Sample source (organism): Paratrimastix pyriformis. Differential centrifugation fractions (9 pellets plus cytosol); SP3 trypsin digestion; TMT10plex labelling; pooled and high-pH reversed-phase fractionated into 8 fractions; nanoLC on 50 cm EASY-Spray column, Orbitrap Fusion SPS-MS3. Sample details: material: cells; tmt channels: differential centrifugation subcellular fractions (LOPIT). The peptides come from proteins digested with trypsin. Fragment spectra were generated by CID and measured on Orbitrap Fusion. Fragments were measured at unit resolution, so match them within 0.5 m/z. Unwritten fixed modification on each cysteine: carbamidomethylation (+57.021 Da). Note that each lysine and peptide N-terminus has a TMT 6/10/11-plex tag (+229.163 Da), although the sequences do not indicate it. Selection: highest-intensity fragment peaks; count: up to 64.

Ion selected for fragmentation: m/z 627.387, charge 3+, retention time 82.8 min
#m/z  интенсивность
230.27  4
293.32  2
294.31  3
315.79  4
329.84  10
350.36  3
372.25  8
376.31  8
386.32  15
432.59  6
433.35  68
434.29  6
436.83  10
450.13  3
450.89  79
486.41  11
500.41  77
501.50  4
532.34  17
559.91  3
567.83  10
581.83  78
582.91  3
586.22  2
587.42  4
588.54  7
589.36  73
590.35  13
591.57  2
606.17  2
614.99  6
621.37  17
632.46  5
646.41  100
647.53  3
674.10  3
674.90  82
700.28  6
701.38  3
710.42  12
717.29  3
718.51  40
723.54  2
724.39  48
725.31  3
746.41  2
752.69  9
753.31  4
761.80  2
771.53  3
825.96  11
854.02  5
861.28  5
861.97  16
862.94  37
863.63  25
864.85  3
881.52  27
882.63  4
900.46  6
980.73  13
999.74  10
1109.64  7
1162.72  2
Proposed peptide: KAIEVYEGVGK
Chance of being right: 99%
Mods: only the fixed ones; Formula: C78[13C]12H149N16[15N]3O23; Theoretical neutral mass: 1879.1387 Da; Bonds covered: 10 of 10; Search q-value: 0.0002; Protein match: Cell adhesion protein byn-1 (PAPYR_10882, A0ABQ8U7N8); Neutral mass: 1879.139 Da; Order not shown by the fragments: none
Peaks accounted for:
* 376.31 = y1
* 433.35 = y2
* 532.34 = y3
* 589.36 = y4
* 718.51 = y5
* 881.52 = y6
* 980.73 = y7
* 1109.64 = y8
* 587.42 = b1
* 294.31 = b1(2+)
* 329.84 = b2(2+)
* 771.53 = b3
* 386.32 = b3(2+)
* 450.89 = b4(2+)
* 999.74 = b5
* 500.41 = b5(2+)
* 1162.72 = b6
* 581.83 = b6(2+)
* 646.41 = b7(2+)
* 674.90 = b8(2+)
* 724.39 = b9(2+)
* 621.37 = p-H2O(3+)
* 434.29 = y2 iso1
* 590.35 = y4 iso1